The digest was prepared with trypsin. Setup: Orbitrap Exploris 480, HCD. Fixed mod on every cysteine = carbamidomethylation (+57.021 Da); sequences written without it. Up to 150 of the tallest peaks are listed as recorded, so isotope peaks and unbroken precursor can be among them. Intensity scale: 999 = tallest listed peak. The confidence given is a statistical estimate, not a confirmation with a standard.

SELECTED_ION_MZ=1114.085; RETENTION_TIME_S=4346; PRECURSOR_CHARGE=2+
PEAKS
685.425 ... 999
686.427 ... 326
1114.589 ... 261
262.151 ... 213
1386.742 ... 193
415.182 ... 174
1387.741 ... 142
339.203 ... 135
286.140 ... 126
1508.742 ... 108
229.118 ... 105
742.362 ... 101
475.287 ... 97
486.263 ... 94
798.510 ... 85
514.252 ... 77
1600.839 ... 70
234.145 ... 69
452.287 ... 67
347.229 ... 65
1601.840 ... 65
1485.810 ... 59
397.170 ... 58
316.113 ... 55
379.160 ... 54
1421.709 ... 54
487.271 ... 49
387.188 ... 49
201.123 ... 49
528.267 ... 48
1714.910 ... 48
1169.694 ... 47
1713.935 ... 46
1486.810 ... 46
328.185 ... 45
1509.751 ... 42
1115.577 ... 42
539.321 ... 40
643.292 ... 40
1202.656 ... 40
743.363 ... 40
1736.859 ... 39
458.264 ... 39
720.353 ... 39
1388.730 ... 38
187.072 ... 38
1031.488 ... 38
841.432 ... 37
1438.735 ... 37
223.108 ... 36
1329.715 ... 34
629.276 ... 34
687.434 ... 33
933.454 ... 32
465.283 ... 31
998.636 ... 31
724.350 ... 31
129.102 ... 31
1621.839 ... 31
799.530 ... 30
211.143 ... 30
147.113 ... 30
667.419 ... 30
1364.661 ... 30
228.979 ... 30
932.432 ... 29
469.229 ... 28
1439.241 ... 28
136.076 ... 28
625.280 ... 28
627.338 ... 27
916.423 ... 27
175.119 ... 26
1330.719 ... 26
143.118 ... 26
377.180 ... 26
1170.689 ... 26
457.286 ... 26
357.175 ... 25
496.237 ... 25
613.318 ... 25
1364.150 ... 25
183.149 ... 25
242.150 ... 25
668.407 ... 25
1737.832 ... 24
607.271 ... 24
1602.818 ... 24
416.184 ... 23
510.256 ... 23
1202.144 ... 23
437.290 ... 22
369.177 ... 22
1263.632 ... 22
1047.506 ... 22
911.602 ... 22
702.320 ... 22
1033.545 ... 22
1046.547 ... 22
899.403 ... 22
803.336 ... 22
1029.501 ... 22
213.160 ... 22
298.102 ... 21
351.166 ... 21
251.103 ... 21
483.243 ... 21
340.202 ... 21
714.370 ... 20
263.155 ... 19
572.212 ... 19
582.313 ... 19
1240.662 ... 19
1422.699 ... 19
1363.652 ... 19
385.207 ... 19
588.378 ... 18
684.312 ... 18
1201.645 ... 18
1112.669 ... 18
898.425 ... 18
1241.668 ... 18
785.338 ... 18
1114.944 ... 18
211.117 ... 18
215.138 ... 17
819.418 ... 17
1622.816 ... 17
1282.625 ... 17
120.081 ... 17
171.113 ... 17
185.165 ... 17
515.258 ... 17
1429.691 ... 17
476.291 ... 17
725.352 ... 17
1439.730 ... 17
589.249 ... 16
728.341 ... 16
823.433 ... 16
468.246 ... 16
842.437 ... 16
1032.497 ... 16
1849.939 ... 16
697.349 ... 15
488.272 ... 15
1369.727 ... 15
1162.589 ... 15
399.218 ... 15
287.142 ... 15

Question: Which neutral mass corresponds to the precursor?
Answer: With 1.00728 as the proton mass, (m/z − 1.00728) × 2 = 2226.155 Da.

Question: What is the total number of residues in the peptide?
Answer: Number of residues: 21.

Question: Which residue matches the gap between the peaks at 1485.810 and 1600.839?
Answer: The distance between the peaks is 115.029, which fits the residue mass of aspartate (D), 115.027.

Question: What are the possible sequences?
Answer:
  VEGEVLDVGCGNSLIPIQLSK: 99%

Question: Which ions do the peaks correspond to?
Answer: 147.113 y_1; 234.145 y_2; 347.229 y_3; 475.287 y_4; 588.378 y_5; 685.425 y_6; 798.510 y_7; 911.602 y_8; 1169.694 y_11; 1329.715 y_12; 1386.742 y_13; 1485.810 y_14; 1600.839 y_15; 1713.935 y_16; 229.118 b_2; 286.140 b_3; 415.182 b_4; 514.252 b_5; 627.338 b_6; 742.362 b_7; 841.432 b_8; 129.102 y_1-H2O; 458.264 y_4-NH3; 667.419 y_6-H2O; 1369.727 y_13-NH3; 397.170 b_4-H2O; 496.237 b_5-H2O; 724.350 b_7-H2O; 201.123 a_2; 387.188 a_4; 714.370 a_7; 183.149 int(IP-CO); 185.165 int(VL-CO); 187.072 int(EG); 211.143 int(IP); 213.160 int(VL); 242.150 int(IQ); 298.102 int(EGE-H2O); 316.113 int(EGE); 328.185 int(VLD); 339.203 int(PIQ); 385.207 int(LDVG); 452.287 int(IPIQ); 539.321 int(PIQLS); 287.142 b_3 isotope; 416.184 b_4 isotope; 476.291 y_4 isotope; 515.258 b_5 isotope; 686.427 y_6 isotope; 687.434 y_6 2nd isotope; 725.352 b_7-H2O isotope; 743.363 b_7 isotope; 842.437 b_8 isotope; 1170.689 y_11 isotope; 1330.719 y_12 isotope; 1387.741 y_13 isotope; 1486.810 y_14 isotope; 1601.840 y_15 isotope